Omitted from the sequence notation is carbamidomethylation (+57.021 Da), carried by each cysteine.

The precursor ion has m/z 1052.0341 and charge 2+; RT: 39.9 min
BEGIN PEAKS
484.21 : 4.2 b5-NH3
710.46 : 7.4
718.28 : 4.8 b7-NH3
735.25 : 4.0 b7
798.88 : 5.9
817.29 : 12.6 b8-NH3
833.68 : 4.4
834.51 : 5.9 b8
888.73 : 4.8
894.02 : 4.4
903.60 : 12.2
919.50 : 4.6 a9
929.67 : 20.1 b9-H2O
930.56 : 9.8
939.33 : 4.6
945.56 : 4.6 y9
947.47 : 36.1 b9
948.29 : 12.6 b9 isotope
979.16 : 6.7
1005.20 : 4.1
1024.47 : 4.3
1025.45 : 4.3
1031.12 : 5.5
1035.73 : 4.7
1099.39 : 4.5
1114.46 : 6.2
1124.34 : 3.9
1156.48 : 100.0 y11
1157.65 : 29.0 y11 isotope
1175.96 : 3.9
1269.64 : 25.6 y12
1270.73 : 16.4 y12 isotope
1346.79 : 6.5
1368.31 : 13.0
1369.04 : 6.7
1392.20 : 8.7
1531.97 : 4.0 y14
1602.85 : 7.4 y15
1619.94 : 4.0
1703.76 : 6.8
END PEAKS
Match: SGNLEAYVLPNADDVVEAVK
Est. probability: 90%
Chemical formula: C92H147N23O33
Monoisotopic mass: 2102.0532 Da
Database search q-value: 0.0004
Cleavage: one end was not made by the enzyme
Residues whose order the peaks leave open: S1-E5, P10-N11, A12-K20

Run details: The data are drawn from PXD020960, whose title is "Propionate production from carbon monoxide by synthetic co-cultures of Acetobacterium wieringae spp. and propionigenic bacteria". Species in the dataset: Acetobacterium wieringae and Anaerotignum neopropionicum DSM 3847. Cell pellets lysed in SDS buffer with sonication; 60 µg protein run shortly on SDS-PAGE, lane cut into four slices, reduced, alkylated, in-gel trypsin digested, C18 cleanup; nanoLC C18 reversed phase, LTQ-Orbitrap XL positive mode, data-dependent CID MS/MS, label-free quantitation. Sample conditions: strain: Acetobacterium wieringae strain JM + Anaerotignum neopropionicum DSM 3847; material: cell pellet; treatment: carbon monoxide with 20 mM acetate; medium: basal medium with 1 mM formate, 0.1 g/L yeast extract, 20 mM acetate, CO/N2/CO2 (50:30:20) headspace; time: day 4; extract: SDS lysate, in-gel trypsin digest; fraction: gel slice 2. Peptides were generated by digestion with trypsin. The technique used to fragment the peptides was CID. Expect fragment mass errors of up to 0.5 m/z.